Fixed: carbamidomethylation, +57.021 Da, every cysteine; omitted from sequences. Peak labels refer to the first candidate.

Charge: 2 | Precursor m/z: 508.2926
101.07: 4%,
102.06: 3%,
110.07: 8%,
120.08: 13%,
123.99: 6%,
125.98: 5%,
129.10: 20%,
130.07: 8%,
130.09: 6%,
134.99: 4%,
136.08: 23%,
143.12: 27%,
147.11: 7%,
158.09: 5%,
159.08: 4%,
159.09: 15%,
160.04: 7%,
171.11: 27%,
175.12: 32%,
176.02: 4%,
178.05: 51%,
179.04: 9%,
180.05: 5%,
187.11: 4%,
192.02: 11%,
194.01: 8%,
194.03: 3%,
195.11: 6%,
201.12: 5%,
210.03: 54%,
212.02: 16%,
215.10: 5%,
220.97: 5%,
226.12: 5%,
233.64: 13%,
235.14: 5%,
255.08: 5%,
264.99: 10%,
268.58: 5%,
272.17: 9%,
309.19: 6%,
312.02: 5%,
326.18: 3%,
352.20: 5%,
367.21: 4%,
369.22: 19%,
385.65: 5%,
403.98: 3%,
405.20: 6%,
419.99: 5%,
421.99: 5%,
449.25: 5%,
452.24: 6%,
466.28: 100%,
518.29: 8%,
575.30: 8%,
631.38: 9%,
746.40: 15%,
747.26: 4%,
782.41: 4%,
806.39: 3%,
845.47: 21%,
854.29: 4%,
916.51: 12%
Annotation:
y1 +R: 175.12
y3 +TE: 405.20
y4 +I: 518.29
y5 +L: 631.38
y6 +D: 746.40
y7 +V: 845.47
y8 +A: 916.51
b2 +VA: 171.11
y1-NH3: 158.09
a2: 143.12
imm. E: 102.06
Match: VAVDLITER (99%)
Mods: none
Molecular formula: C44H78N12O15
Mass error: -0.3 ppm
Intensity explained: 23%
Measured neutral mass: 1014.571 Da
Stretches of unproven order: T7-E8

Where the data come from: Enzyme used for proteolysis: trypsin. Mass spectrometer: Orbitrap Fusion. Charge deconvolution was applied to those fragments whose charge was readable.